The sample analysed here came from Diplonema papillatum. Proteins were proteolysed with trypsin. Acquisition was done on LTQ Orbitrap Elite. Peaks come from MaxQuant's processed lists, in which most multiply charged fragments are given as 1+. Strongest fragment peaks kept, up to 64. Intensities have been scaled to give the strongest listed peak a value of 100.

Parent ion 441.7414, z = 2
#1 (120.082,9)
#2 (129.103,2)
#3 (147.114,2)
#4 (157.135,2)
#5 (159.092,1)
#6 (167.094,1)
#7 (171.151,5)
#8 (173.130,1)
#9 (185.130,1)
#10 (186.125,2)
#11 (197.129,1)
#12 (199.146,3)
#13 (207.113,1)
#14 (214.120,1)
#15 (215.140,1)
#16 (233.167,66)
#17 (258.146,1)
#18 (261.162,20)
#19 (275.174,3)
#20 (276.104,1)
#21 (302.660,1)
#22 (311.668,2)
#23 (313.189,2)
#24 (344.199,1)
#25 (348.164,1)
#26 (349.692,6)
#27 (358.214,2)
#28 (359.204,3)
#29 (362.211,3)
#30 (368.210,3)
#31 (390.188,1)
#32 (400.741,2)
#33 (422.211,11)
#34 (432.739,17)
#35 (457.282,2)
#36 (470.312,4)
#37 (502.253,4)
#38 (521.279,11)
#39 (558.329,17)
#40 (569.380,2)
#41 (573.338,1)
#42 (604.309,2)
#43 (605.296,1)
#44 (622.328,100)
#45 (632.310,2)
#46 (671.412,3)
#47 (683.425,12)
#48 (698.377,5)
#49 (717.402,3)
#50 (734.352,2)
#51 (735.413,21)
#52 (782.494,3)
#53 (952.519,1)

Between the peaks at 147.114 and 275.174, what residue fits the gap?
The separation is 128.060, consistent with glutamine (Q) at residue mass 128.059.

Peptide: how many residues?
7 residues long.

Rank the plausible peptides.
FLTVM(ox)QK, 0.99

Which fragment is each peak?
| m/z | ion |
|---|---|
| 120.082 | Imm-F |
| 129.103 | y1-18 |
| 147.114 | y1 |
| 197.129 | int LT-18 |
| 215.140 | int LT |
| 233.167 | a2 |
| 258.146 | y2-17 |
| 261.162 | b2 |
| 275.174 | y2 |
| 276.104 | int M(ox)Q |
| 302.660 | y5-18^2 |
| 311.668 | y5^2 |
| 344.199 | b3-18 |
| 348.164 | int TVM(ox) |
| 358.214 | y3-64 |
| 359.204 | y6-18^2 |
| 362.211 | b3 |
| 368.210 | y6^2 |
| 422.211 | y3 |
| 432.739 | precursor-18^2 |
| 457.282 | y4-64 |
| 521.279 | y4 |
| 558.329 | y5-64 |
| 605.296 | y5-17 |
| 622.328 | y5 |
| 671.412 | y6-64 |
| 717.402 | y6-18 |
| 735.413 | y6 |

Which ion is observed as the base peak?
Assignment for m/z 622.328: y5, i.e. the last 5 residues (TVMQK), charge 1+.

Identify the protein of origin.
Rps22-like protein (D9YM20), residues 29 to 35.

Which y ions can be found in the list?
y1, y2, y3, y4, y5 and y6.